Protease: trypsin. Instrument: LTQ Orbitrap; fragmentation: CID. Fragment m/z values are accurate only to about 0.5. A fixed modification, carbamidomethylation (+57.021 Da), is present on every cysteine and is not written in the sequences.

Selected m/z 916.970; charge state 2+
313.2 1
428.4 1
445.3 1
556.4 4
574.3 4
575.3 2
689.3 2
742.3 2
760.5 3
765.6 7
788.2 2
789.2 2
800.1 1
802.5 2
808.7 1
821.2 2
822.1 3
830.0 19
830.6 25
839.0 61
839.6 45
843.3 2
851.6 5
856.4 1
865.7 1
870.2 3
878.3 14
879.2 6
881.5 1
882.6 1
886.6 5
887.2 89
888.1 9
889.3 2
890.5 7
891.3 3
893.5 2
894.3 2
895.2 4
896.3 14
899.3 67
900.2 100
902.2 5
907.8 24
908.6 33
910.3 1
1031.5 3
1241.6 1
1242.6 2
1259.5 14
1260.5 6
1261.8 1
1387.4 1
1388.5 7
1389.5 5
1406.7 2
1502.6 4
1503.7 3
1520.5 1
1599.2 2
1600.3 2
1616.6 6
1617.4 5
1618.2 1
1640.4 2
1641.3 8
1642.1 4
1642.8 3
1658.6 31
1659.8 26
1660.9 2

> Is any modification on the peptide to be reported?
No modifications to list.

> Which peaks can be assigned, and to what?
- y4, 574.3
- a7, 760.5
- y13(2+), 765.6
- b14(2+) or y14-18(2+), 830.0
- y14(2+), 839.0
- b8-18 or y7-17, 899.3
- b8-17, 900.2
- p-18(2+), 907.8
- b9, 1031.5
- b11, 1259.5
- b11 iso1, 1260.5
- b12, 1388.5
- b12 iso1, 1389.5
- b13, 1502.6
- b13 iso1, 1503.7
- b14, 1658.6
- b14 iso1, 1659.8

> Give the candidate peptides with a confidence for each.
RFASINVENVEENRR (0.99)

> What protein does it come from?
Fructose-bisphosphate aldolase 1, cytoplasmic (FBA1, P17784), residues 39 to 53; number of other genes with the same peptide: 2.

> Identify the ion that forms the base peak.
The peak at m/z 900.2 is b8-17: the first 8 residues (RFASINVE), charge 1+ after loss of ammonia.